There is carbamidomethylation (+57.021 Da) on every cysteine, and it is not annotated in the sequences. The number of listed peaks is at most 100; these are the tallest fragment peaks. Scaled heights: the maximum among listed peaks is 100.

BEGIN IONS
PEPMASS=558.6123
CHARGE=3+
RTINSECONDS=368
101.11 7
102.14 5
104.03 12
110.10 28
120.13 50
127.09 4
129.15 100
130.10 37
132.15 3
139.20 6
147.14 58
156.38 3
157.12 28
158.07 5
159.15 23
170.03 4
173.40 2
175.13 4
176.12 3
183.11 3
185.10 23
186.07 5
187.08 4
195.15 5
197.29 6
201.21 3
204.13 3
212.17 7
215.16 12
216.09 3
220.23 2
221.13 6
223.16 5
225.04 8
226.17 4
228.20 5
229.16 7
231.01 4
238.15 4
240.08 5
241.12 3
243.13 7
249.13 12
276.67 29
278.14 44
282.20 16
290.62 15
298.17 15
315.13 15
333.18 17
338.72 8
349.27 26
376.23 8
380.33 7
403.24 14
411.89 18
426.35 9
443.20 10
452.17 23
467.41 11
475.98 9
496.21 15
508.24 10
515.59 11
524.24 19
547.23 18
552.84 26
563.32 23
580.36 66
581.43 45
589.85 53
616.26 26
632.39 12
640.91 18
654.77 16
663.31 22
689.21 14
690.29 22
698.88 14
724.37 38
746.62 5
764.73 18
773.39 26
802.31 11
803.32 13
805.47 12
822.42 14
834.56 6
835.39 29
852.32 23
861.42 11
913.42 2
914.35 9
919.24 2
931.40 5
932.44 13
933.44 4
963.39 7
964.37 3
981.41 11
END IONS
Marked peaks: {"a1": 101.11, "Imm-M": 104.03, "Imm-H": 110.10, "Imm-F": 120.13, "y1-H2O": 129.15, "y1": 147.14, "Imm-W": 159.15, "y3++": 175.13, "y2": 278.14, "b4++": 290.62, "b2-NH3": 298.17, "b2": 315.13, "y3": 349.27, "b6++": 411.89, "b3": 443.20, "b7++": 475.98, "y4": 496.21, "precursor-H2O+++": 552.84, "b4-NH3": 563.32, "b4": 580.36, "b9++": 589.85, "y10++": 616.26, "b10++": 663.31, "b11++": 698.88, "y6": 724.37, "y12++": 773.39, "b6": 822.42, "y7-NH3": 835.39, "y8": 981.41}
Matches:
- KWQHLEQNNFAMK - 99%
Mods: none
Formula: C75H112N22O20S
Theoretical neutral mass: 1672.8144 Da
Error: +0.4 ppm
Share of listed intensity explained: 53%
Bond coverage: 11 of 12
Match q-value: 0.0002
Precursor neutral mass: 1672.815 Da
Order taken from the database: none

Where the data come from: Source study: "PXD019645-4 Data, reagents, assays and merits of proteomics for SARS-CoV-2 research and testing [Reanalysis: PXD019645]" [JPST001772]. Protein cleavage by trypsin. Mass spectrometer used: Orbitrap Fusion Lumos. Fragment tolerance: 0.5 m/z.